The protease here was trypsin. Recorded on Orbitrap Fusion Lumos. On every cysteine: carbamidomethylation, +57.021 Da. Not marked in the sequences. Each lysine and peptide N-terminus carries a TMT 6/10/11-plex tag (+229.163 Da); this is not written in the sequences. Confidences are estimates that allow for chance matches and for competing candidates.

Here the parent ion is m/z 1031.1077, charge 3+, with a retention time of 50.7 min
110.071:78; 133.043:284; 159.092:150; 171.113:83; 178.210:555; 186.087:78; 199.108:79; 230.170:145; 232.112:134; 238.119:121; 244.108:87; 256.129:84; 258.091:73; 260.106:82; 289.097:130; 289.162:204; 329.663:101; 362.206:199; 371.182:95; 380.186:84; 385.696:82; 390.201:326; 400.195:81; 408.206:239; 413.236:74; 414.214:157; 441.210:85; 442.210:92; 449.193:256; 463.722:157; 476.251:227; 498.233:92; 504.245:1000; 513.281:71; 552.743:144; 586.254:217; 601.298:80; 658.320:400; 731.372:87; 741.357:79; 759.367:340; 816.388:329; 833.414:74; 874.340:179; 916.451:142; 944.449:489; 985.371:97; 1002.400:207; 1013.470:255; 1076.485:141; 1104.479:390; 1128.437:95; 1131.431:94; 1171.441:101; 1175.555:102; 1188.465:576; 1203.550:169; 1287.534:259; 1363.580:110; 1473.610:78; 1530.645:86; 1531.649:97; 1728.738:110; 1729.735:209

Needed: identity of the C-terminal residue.
Arginine (R).

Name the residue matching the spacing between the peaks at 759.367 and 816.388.
The spacing comes out at 57.021. That corresponds to glycine (G), residue mass 57.021.

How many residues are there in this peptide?
25 residues.

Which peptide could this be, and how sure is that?
CNPGTGQCVCPTGWVGEQCQHCGGR, very strong, 99%

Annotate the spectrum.
b2 = 504.245, y10 = 1188.465, b7 = 944.449, b4 = 658.320, b8 = 1104.479, b5 = 759.367, b6 = 816.388, b1 = 390.201, C(cam) immonium = 133.043, y11 = 1287.534, y4 = 449.193, a2 = 476.251, y5 = 586.254, y15 isotope = 1729.735, y8 = 1002.400, y3 = 289.162, a1 = 362.206, y7 = 874.340, b9 = 1203.550, W immonium = 159.092, whole tag = 230.170, a7 = 916.451, a8 = 1076.485, int(CV-CO) = 232.112, int(QC) = 289.097, int(PGT-H2O) = 238.119, b10 = 1363.580, y15 = 1728.738, a9 = 1175.555, y10-NH3 = 1171.441, y8-NH3 = 985.371, y13 isotope = 1531.649, int(PTGW) = 442.210, a5 = 731.372, int(GW) = 244.108, y13 = 1530.645, int(PGTGQ) = 441.210, int(PGT) = 256.129, int(PT-CO) = 171.113, int(CV) = 260.106, b3 = 601.298, int(PT) = 199.108, b5-H2O = 741.357, H immonium = 110.071, int(GQ) = 186.087, y12 = 1473.610, int(CP) = 258.091

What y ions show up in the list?
y3, y4, y5, y7, y8, y10, y11, y12, y13 and y15.